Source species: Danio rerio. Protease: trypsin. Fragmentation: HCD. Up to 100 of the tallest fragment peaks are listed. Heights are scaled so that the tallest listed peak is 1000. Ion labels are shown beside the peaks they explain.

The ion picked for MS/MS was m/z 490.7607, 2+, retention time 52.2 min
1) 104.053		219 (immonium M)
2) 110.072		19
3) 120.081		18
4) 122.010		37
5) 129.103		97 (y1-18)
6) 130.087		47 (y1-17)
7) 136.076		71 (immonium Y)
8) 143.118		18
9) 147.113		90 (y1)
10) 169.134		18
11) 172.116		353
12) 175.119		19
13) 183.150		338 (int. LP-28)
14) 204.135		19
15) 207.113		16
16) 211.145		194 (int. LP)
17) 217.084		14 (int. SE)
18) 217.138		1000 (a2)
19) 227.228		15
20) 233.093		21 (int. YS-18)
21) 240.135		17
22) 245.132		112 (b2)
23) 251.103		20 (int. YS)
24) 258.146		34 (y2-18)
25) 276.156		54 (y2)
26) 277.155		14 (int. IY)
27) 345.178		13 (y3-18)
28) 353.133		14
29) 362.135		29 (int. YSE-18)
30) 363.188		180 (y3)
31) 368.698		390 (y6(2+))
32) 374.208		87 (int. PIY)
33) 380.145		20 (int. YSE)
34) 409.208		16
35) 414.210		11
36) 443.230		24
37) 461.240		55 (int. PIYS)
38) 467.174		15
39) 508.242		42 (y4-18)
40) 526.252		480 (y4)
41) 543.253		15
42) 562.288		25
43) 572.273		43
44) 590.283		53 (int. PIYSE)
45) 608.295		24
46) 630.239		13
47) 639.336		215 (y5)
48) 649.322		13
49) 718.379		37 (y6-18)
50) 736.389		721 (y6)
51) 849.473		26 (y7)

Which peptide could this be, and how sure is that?
MLPIYSEK (firm, 99%)